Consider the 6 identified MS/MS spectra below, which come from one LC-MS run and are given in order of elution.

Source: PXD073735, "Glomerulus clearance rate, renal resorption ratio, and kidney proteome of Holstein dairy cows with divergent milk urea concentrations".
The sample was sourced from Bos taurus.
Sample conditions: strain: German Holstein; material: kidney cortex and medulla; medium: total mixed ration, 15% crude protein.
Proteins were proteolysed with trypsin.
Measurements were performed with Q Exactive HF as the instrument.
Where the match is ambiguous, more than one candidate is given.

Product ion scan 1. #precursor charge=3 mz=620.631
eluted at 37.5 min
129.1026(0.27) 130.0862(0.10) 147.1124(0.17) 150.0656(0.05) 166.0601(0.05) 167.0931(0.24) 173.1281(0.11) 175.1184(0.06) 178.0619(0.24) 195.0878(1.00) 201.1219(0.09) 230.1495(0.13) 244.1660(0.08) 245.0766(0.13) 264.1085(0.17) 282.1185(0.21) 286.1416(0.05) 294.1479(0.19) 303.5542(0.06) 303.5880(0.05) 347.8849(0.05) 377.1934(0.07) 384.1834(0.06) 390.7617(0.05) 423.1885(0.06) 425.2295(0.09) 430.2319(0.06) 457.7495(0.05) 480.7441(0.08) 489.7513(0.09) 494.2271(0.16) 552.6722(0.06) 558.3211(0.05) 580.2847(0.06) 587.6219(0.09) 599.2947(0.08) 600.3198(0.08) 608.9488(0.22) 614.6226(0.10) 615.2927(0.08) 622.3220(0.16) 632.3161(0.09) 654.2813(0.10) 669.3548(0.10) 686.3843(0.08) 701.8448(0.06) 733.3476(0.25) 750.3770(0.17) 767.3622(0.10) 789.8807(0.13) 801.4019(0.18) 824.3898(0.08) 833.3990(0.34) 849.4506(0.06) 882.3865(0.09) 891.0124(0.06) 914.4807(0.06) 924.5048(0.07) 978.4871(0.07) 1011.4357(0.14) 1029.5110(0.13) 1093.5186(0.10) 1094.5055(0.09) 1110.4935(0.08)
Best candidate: GHSLSDGLDEVQKAEM(+15.99)K
Probability: 99%
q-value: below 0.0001; Protein match: Metaxin-2 (MTX2, F6RBN9); Stretches of unproven order: G1-H2, S5-D6
Peaks accounted for:
129.1026(0.27) [y1-H2O] 130.0862(0.10) [y1-NH3] 147.1124(0.17) [y1] 150.0656(0.05) [?] 166.0601(0.05) [?] 167.0931(0.24) [a2] 173.1281(0.11) [internal SL-CO] 175.1184(0.06) [?] 178.0619(0.24) [?] 195.0878(1.00) [b2] 201.1219(0.09) [internal SL] 230.1495(0.13) [y2-CH4SO] 244.1660(0.08) [?] 245.0766(0.13) [internal DE] 264.1085(0.17) [b3-H2O] 282.1185(0.21) [b3] 286.1416(0.05) [?] 294.1479(0.19) [y2] 303.5542(0.06) [?] 303.5880(0.05) [?] 347.8849(0.05) [?] 377.1934(0.07) [b4-H2O] 384.1834(0.06) [b8^2] 390.7617(0.05) [?] 423.1885(0.06) [y3] 425.2295(0.09) [y7^2] 430.2319(0.06) [?] 457.7495(0.05) [y8-CH4SO^2] 480.7441(0.08) [y8-H2O^2] 489.7513(0.09) [y8^2] 494.2271(0.16) [y4] 552.6722(0.06) [?] 558.3211(0.05) [y5-CH4SO] 580.2847(0.06) [?] 587.6219(0.09) [?] 599.2947(0.08) [precursor-CH4SO^3] 600.3198(0.08) [?] 608.9488(0.22) [?] 614.6226(0.10) [precursor-H2O^3] 615.2927(0.08) [?] 622.3220(0.16) [y5] 632.3161(0.09) [y11^2] 654.2813(0.10) [b7] 669.3548(0.10) [?] 686.3843(0.08) [y6-CH4SO] 701.8448(0.06) [?] 733.3476(0.25) [y13^2] 750.3770(0.17) [y6] 767.3622(0.10) [b8] 789.8807(0.13) [y14^2] 801.4019(0.18) [y15-CH4SO^2] 824.3898(0.08) [y15-H2O^2] 833.3990(0.34) [y15^2] 849.4506(0.06) [y7] 882.3865(0.09) [b9] 891.0124(0.06) [?] 914.4807(0.06) [?] 924.5048(0.07) [?] 978.4871(0.07) [y8] 1011.4357(0.14) [b10] 1029.5110(0.13) [y9-CH4SO] 1093.5186(0.10) [y9] 1094.5055(0.09) [?] 1110.4935(0.08) [b11]

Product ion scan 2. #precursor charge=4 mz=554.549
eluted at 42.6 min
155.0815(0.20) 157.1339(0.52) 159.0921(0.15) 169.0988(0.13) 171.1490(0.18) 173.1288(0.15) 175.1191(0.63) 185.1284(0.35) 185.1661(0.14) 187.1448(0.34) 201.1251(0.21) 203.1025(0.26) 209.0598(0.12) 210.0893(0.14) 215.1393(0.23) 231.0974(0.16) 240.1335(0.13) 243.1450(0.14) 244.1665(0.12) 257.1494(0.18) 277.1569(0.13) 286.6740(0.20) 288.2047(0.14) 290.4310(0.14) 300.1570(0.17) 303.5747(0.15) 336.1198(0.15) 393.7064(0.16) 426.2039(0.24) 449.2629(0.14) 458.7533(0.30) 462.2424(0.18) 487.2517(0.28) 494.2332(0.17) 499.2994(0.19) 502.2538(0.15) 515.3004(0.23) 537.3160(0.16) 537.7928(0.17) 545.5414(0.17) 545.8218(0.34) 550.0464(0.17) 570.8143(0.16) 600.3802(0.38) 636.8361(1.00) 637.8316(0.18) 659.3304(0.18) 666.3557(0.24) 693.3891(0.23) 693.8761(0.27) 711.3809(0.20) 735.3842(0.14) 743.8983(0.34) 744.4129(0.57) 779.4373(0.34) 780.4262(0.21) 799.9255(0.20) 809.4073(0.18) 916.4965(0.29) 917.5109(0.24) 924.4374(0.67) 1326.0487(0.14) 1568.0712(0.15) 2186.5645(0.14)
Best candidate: TEKQLETIDQLHLEYAKR
Probability: 99%
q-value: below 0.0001; Protein match: Alpha-actinin-4 (ACTN4, A5D7D1); Stretches of unproven order: T1-E2, K3-Q4, L5-E6, D9-Q10, Y15-K17
Peaks accounted for:
155.0815(0.20) [?] 157.1339(0.52) [?] 159.0921(0.15) [?] 169.0988(0.13) [?] 171.1490(0.18) [?] 173.1288(0.15) [?] 175.1191(0.63) [y1] 185.1284(0.35) [?] 185.1661(0.14) [?] 187.1448(0.34) [?] 201.1251(0.21) [?] 203.1025(0.26) [a2] 209.0598(0.12) [?] 210.0893(0.14) [?] 215.1393(0.23) [?] 231.0974(0.16) [b2] 240.1335(0.13) [?] 243.1450(0.14) [?] 244.1665(0.12) [?] 257.1494(0.18) [?] 277.1569(0.13) [?] 286.6740(0.20) [?] 288.2047(0.14) [?] 290.4310(0.14) [?] 300.1570(0.17) [?] 303.5747(0.15) [?] 336.1198(0.15) [?] 393.7064(0.16) [?] 426.2039(0.24) [?] 449.2629(0.14) [?] 458.7533(0.30) [y7^2] 462.2424(0.18) [?] 487.2517(0.28) [b4] 494.2332(0.17) [internal DQLH] 499.2994(0.19) [?] 502.2538(0.15) [?] 515.3004(0.23) [y8^2] 537.3160(0.16) [y4] 537.7928(0.17) [?] 545.5414(0.17) [?] 545.8218(0.34) [?] 550.0464(0.17) [precursor-H2O^4] 570.8143(0.16) [y9-NH3^2] 600.3802(0.38) [?] 636.8361(1.00) [y10^2] 637.8316(0.18) [?] 659.3304(0.18) [?] 666.3557(0.24) [y5] 693.3891(0.23) [y11^2] 693.8761(0.27) [?] 711.3809(0.20) [?] 735.3842(0.14) [y12-NH3^2] 743.8983(0.34) [y12^2] 744.4129(0.57) [?] 779.4373(0.34) [y6] 780.4262(0.21) [?] 799.9255(0.20) [y13-NH3^2] 809.4073(0.18) [?] 916.4965(0.29) [y7] 917.5109(0.24) [?] 924.4374(0.67) [?] 1326.0487(0.14) [?] 1568.0712(0.15) [?] 2186.5645(0.14) [?]

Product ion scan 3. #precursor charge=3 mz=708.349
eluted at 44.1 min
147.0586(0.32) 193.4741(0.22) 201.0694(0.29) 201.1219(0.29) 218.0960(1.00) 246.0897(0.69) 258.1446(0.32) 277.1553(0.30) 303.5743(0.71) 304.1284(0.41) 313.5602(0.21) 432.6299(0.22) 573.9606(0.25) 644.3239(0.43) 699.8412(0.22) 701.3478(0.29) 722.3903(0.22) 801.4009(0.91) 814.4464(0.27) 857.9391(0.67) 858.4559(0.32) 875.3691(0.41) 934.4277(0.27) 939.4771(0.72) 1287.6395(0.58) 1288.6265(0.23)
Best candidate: AC(+71.04)YLSINPQKDEALETEK
Probability: 90%
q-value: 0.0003; Stretches of unproven order: A1-C2, S5-I6, P8-K10, D11-K18
Peaks accounted for:
147.0586(0.32) [?] 193.4741(0.22) [?] 201.0694(0.29) [?] 201.1219(0.29) [internal LS] 218.0960(1.00) [a2] 246.0897(0.69) [b2] 258.1446(0.32) [y2-H2O] 277.1553(0.30) [internal YL] 303.5743(0.71) [?] 304.1284(0.41) [?] 313.5602(0.21) [?] 432.6299(0.22) [?] 573.9606(0.25) [?] 644.3239(0.43) [y11^2] 699.8412(0.22) [?] 701.3478(0.29) [y12^2] 722.3903(0.22) [?] 801.4009(0.91) [y14^2] 814.4464(0.27) [?] 857.9391(0.67) [y15^2] 858.4559(0.32) [?] 875.3691(0.41) [?] 934.4277(0.27) [y8] 939.4771(0.72) [y16^2] 1287.6395(0.58) [y11] 1288.6265(0.23) [?]

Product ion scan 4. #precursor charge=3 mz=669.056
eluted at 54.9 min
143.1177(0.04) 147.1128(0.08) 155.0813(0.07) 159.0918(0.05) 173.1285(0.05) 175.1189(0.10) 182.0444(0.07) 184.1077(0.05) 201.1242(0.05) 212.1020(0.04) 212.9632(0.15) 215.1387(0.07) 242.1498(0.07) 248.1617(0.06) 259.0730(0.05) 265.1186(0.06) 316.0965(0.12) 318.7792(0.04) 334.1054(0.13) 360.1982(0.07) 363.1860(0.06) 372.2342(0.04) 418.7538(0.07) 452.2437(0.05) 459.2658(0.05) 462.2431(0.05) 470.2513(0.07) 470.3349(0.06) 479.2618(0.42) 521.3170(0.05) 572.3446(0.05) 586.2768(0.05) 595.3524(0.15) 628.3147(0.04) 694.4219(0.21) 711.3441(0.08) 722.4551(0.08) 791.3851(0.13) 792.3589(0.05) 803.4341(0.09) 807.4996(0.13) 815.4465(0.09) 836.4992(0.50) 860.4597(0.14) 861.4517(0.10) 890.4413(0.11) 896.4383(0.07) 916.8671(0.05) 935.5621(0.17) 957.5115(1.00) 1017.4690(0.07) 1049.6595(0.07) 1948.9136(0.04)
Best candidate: AGIPKGVVNVLPGSGSLVGQR
Probability: 99%
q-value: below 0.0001; Protein match: 10-formyltetrahydrofolate dehydrogenase (ALDH1L1, E1BMG9); Stretches of unproven order: A1-I3, P4-V8, S14-S16, G19-Q20
Peaks accounted for:
143.1177(0.04) [?] 147.1128(0.08) [?] 155.0813(0.07) [internal PG] 159.0918(0.05) [?] 173.1285(0.05) [internal SL-CO] 175.1189(0.10) [y1] 182.0444(0.07) [?] 184.1077(0.05) [?] 201.1242(0.05) [internal SL] 212.1020(0.04) [?] 212.9632(0.15) [?] 215.1387(0.07) [?] 242.1498(0.07) [b3] 248.1617(0.06) [?] 259.0730(0.05) [?] 265.1186(0.06) [?] 316.0965(0.12) [?] 318.7792(0.04) [?] 334.1054(0.13) [?] 360.1982(0.07) [y3] 363.1860(0.06) [?] 372.2342(0.04) [?] 418.7538(0.07) [b9^2] 452.2437(0.05) [?] 459.2658(0.05) [y4] 462.2431(0.05) [?] 470.2513(0.07) [y10-H2O^2] 470.3349(0.06) [?] 479.2618(0.42) [y10^2] 521.3170(0.05) [?] 572.3446(0.05) [y5] 586.2768(0.05) [?] 595.3524(0.15) [internal PKGVVN] 628.3147(0.04) [?] 694.4219(0.21) [?] 711.3441(0.08) [?] 722.4551(0.08) [b8] 791.3851(0.13) [?] 792.3589(0.05) [?] 803.4341(0.09) [y8] 807.4996(0.13) [?] 815.4465(0.09) [?] 836.4992(0.50) [b9] 860.4597(0.14) [y9] 861.4517(0.10) [?] 890.4413(0.11) [?] 896.4383(0.07) [?] 916.8671(0.05) [?] 935.5621(0.17) [b10] 957.5115(1.00) [y10] 1017.4690(0.07) [?] 1049.6595(0.07) [?] 1948.9136(0.04) [?]

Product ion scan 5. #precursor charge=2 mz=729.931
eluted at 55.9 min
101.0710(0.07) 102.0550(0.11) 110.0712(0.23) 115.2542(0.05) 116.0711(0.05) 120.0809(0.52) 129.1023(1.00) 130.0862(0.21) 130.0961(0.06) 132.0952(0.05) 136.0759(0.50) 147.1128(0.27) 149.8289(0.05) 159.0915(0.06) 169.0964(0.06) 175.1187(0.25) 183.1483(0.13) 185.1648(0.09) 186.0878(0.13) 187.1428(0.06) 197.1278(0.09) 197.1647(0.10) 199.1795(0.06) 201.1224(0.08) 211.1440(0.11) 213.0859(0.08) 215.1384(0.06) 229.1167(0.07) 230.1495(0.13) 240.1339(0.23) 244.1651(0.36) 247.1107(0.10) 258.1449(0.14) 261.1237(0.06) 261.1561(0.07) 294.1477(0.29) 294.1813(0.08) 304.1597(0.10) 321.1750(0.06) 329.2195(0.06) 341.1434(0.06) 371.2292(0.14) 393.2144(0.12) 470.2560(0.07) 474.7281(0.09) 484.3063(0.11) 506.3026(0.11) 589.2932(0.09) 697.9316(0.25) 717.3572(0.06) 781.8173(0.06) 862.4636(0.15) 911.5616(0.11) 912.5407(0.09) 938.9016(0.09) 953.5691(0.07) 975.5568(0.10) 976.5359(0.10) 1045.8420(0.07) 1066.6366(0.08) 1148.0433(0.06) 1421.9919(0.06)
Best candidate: KELIINEILVM(+15.99)K
Probability: 99%
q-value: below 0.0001; Protein match: non-specific serine/threonine protein kinase (PAK2, A0A3Q1M0G8); Stretches of unproven order: K1-E2, N6-I8
Peaks accounted for:
101.0710(0.07) [?] 102.0550(0.11) [imm(E)] 110.0712(0.23) [?] 115.2542(0.05) [?] 116.0711(0.05) [?] 120.0809(0.52) [?] 129.1023(1.00) [y1-H2O] 130.0862(0.21) [y1-NH3] 130.0961(0.06) [?] 132.0952(0.05) [?] 136.0759(0.50) [?] 147.1128(0.27) [y1] 149.8289(0.05) [?] 159.0915(0.06) [?] 169.0964(0.06) [?] 175.1187(0.25) [?] 183.1483(0.13) [?] 185.1648(0.09) [?] 186.0878(0.13) [?] 187.1428(0.06) [?] 197.1278(0.09) [?] 197.1647(0.10) [?] 199.1795(0.06) [?] 201.1224(0.08) [?] 211.1440(0.11) [?] 213.0859(0.08) [?] 215.1384(0.06) [?] 229.1167(0.07) [?] 230.1495(0.13) [a2] 240.1339(0.23) [b2-H2O] 244.1651(0.36) [?] 247.1107(0.10) [?] 258.1449(0.14) [b2] 261.1237(0.06) [?] 261.1561(0.07) [?] 294.1477(0.29) [y2] 294.1813(0.08) [?] 304.1597(0.10) [?] 321.1750(0.06) [?] 329.2195(0.06) [y3-CH4SO] 341.1434(0.06) [?] 371.2292(0.14) [b3] 393.2144(0.12) [y3] 470.2560(0.07) [?] 474.7281(0.09) [?] 484.3063(0.11) [b4] 506.3026(0.11) [y4] 589.2932(0.09) [?] 697.9316(0.25) [precursor-CH4SO^2] 717.3572(0.06) [?] 781.8173(0.06) [?] 862.4636(0.15) [y7] 911.5616(0.11) [y8-CH4SO] 912.5407(0.09) [?] 938.9016(0.09) [?] 953.5691(0.07) [b8] 975.5568(0.10) [y8] 976.5359(0.10) [?] 1045.8420(0.07) [?] 1066.6366(0.08) [b9] 1148.0433(0.06) [?] 1421.9919(0.06) [?]

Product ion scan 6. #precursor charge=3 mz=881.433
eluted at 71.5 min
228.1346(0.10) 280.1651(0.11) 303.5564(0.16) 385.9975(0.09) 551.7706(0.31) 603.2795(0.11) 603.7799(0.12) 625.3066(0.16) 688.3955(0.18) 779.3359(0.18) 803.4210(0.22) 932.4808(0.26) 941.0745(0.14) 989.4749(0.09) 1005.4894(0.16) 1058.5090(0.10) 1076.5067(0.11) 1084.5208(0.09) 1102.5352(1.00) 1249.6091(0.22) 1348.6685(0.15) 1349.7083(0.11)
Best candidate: GLGM(+15.99)GM(+15.99)TVPISFAVFPSDDGDLQKK
Probability: 90%
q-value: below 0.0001; Stretches of unproven order: G1-G3, M4-V8, P9-I10, F12-A13, S17-D18, G20-K25
Peaks accounted for:
228.1346(0.10) [b3] 280.1651(0.11) [?] 303.5564(0.16) [?] 385.9975(0.09) [?] 551.7706(0.31) [y10^2] 603.2795(0.11) [?] 603.7799(0.12) [?] 625.3066(0.16) [y11^2] 688.3955(0.18) [y6] 779.3359(0.18) [b8] 803.4210(0.22) [y7] 932.4808(0.26) [y17^2] 941.0745(0.14) [?] 989.4749(0.09) [b10] 1005.4894(0.16) [y9] 1058.5090(0.10) [b11-H2O] 1076.5067(0.11) [b11] 1084.5208(0.09) [y10-H2O] 1102.5352(1.00) [y10] 1249.6091(0.22) [y11] 1348.6685(0.15) [y12] 1349.7083(0.11) [?]